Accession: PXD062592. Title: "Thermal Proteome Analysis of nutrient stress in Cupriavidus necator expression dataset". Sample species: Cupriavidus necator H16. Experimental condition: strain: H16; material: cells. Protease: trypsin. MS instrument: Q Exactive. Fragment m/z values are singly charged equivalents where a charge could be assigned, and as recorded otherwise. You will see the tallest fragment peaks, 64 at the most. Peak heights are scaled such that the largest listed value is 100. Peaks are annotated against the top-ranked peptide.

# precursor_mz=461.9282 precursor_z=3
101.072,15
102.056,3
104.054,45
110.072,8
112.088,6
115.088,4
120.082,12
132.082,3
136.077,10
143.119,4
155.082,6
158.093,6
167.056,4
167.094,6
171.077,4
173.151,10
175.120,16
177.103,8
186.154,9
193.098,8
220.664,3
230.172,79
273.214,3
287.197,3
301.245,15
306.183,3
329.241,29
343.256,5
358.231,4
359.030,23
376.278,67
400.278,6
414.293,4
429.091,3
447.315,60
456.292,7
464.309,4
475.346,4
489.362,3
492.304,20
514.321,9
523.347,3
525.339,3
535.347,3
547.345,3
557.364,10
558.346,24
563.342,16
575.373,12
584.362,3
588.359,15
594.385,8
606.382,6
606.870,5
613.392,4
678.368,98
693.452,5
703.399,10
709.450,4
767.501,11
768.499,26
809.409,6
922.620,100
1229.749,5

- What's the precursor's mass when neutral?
  It comes to 1382.763 Da, via (m/z − 1.00728) × 3.

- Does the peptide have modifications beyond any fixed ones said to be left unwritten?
  Yes, the peptide is modified: a TMT 6/10/11-plex tag on the N-terminus and a TMT 6/10/11-plex tag on K8.

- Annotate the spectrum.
  376.278: y1; 447.315: y2; 575.373: y3; 329.241: b1; 492.304: b2; 563.342: b3; 678.368: b4; 809.409: b5; 557.364: y3-H2O; 558.346: y3-NH3; 301.245: a1; 464.309: a2; 535.347: a3; 101.072: Imm-Q; 104.054: Imm-M; 136.077: Imm-Y; 230.172: cleaved tag

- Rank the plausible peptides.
  [+229.1629]-VYADMQAK[+229.1629] (confidence 0.99)

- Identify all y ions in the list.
  y1, y2 and y3.

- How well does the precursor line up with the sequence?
  Against the calculated m/z of 461.9284, the error is -0.4 ppm.